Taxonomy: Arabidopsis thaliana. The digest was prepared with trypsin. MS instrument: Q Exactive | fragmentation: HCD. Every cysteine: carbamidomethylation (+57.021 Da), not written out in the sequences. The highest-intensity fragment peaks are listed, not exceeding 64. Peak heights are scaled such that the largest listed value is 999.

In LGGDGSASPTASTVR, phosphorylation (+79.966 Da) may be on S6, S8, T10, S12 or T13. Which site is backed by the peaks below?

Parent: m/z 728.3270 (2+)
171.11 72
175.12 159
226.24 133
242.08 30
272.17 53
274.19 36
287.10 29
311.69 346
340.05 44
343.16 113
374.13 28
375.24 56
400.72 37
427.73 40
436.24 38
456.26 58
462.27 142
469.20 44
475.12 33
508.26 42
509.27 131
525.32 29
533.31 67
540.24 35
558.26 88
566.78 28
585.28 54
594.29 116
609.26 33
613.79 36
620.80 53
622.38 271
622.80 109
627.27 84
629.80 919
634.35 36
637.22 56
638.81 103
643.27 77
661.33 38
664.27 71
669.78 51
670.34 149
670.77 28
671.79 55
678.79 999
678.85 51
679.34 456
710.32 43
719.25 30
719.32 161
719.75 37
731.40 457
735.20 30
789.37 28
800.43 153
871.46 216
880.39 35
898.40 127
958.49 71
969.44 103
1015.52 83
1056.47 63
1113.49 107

The modification sits at S8, so the peptide is LGGDGSAS(ph)PTASTVR. The signal assigned to b7 at 558.26, y8 at 898.40 and y9 at 969.44 is compatible with S8 and not with S6. The ions y6 at 634.35 and y7 at 731.40 fit S8 and not T10. Supporting ion data: y4 at 462.27, y5 at 533.31 and y7 at 731.40. Fit: S8, not S12.

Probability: 99%
Ion assignments:
m/z 171.11: b2
m/z 175.12: y1
m/z 274.19: y2
m/z 287.10: GGDG internal
m/z 343.16: b4
m/z 375.24: y3
m/z 400.72: y8-H3PO4++
m/z 436.24: y9-H3PO4++
m/z 462.27: y4
m/z 469.20: b6-H2O
m/z 508.26: y11-H3PO4++
m/z 533.31: y5
m/z 540.24: b7-H2O
m/z 558.26: b7
m/z 594.29: y13-H3PO4++
m/z 622.80: y14-H3PO4++
m/z 627.27: b8-H3PO4
m/z 634.35: y6
m/z 643.27: y13++
m/z 671.79: y14++
m/z 679.34: precursor-H3PO4++
m/z 719.32: precursor-H2O++
m/z 731.40: y7
m/z 800.43: y8-H3PO4
m/z 871.46: y9-H3PO4
m/z 880.39: y8-H2O
m/z 898.40: y8
m/z 958.49: y10-H3PO4
m/z 969.44: y9
m/z 1015.52: y11-H3PO4
m/z 1056.47: y10
m/z 1113.49: y11